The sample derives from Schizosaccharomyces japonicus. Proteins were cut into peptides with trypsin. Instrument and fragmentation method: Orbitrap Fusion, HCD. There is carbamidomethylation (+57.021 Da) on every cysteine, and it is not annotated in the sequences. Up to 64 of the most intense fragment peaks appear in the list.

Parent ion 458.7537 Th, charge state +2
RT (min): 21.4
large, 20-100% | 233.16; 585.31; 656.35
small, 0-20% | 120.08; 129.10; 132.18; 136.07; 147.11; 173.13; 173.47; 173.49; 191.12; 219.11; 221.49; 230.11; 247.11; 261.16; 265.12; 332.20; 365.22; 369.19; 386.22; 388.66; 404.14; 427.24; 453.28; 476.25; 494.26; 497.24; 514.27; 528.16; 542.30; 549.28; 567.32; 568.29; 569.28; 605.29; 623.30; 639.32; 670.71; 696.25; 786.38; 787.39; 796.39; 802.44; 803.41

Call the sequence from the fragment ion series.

Taking the precursor at m/z 458.7537 with its charge of 2+, we get a neutral mass of 915.493 Da.

We read the y series from the C-terminus, starting from water plus a proton (19.018):
y2 230.11: +211.09 = a gap, perhaps N + P
y3 386.22: +156.11 = R
y4 514.27: +128.05 = Q
y5 585.31: +71.04 = A
y6 656.35: +71.04 = A
y7 803.41: +147.06 = F
What is left from the last y ion to MH+: 113.09 = L/I

b ions in order from the N-terminus, measured from a proton (1.007):
b2 261.16: +260.15 = a gap, perhaps F + L/I
b3 332.20: +71.04 = A

Sequence with mass gaps: LFAAQR<211.09>. Mass does not tell L from I, so L stands for either.

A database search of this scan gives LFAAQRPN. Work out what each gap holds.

PN accounts for the 211.09 gap (calc. 211.096).
Its calculated mass is 915.493 Da, and the precursor gives 915.493.

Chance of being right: 0.99
Interpreted peaks: y6 (656.35) | a2 (233.16) | y5 (585.31) | y6-NH3 (639.32) | y7 (803.41) | imm. F (120.08) | b2 (261.16) | y4 (514.27) | internal AAQR (427.24) | y5-NH3 (568.29) | b3 (332.20) | y3 (386.22) | y2 (230.11) | y7-NH3 (786.38) | y4-NH3 (497.24) | internal FA-CO (191.12) | internal FA (219.11) | y3-NH3 (369.19)